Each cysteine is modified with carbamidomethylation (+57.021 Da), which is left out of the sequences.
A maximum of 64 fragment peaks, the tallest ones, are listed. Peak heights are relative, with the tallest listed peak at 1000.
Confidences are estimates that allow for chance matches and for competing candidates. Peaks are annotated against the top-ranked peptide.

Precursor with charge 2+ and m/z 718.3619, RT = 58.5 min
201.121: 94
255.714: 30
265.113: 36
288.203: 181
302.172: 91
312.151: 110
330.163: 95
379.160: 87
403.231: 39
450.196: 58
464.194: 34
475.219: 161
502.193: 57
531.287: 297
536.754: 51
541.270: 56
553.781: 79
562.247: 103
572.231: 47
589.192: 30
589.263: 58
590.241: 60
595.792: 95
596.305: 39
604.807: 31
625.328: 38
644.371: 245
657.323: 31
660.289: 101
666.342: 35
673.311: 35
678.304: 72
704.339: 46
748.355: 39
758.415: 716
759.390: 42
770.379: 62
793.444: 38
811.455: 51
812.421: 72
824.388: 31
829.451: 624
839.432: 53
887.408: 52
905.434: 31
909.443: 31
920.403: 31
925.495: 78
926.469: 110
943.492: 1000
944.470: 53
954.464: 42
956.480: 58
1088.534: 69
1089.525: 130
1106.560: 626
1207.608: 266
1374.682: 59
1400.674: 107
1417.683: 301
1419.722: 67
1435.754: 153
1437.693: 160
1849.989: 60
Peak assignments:
943.49: y8
758.42: y6
1106.56: y9
829.45: y7
531.29: y4
1207.61: y10
644.37: y5
288.20: y2
475.22: b4-H2O
1089.53: y9-NH3
312.15: b3-H2O
926.47: y8-NH3
660.29: b6-H2O
330.16: b3
595.79: y10-NH3++
201.12: a2
302.17: a3
379.16: internal TYN
553.78: y9++
678.30: b6
812.42: y7-NH3
1088.53: y9-H2O
590.24: b5-NH3
450.20: internal TYNA
589.26: b5-H2O
403.23: y3
905.43: b8
Assignment: DLTYNANLQDLR (0.50) / DITYNANLQDLR (0.50)
Neutral mass: 1434.709 Da

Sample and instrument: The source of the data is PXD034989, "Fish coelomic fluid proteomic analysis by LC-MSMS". The digesting enzyme was trypsin. Note that the instrument was timsTOF Pro.